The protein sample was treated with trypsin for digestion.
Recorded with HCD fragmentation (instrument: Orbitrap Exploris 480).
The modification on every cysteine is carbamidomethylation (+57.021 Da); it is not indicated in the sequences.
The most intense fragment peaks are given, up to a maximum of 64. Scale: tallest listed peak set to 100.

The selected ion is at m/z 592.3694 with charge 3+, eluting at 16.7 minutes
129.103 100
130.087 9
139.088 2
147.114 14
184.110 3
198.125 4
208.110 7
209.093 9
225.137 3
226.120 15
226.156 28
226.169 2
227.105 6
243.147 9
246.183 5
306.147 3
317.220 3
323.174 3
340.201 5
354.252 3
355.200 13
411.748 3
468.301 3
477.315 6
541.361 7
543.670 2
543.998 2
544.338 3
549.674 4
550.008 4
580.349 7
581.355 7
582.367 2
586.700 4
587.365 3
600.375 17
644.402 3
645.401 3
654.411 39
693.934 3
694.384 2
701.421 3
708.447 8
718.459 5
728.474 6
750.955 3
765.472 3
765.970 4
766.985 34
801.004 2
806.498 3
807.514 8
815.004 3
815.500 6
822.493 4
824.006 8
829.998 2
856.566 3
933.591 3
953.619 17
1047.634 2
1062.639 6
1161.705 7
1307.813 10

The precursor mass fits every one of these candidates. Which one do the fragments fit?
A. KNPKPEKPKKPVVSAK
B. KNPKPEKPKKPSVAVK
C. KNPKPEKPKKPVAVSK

B fits best. For the b and y ions, the match counts are 20 for A, 22 for B and 20 for C.

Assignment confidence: 99%
Fragment assignments:
y1-H2O+ 129.103
y12++ 654.411
y14++ 766.985
int. PK 226.156
y6+ 600.375
y9+ 953.619
b2-NH3+ 226.120
y1+ 147.114
int. KPE 355.200
y12+ 1307.813
y1-NH3+ 130.087
b2+ 243.147
int. PE-H2O 209.093
y15++ 824.006
int. PEKPKK 708.447
y10++ 541.361
int. PKPEK 580.349
y9++ 477.315
y15-NH3++ 815.500
int. PE 227.105
y7+ 728.474
b3+ 340.201
y2+ 246.183
y13++ 718.459
y15+++ iso1 550.008
prec-NH3+++ 586.700
b14++ iso1 765.970
b7+ 822.493
y15+++ 549.674
y3+ 317.220
y8+ 856.566
b4+ 468.301
y12-H2O++ 645.401
b14++ 765.472
b7++ 411.748
b15++ 815.004
b3-NH3+ 323.174
int. KPK 354.252
b2-H2O+ 225.137
b9+ 1047.634
y6-H2O+ 582.367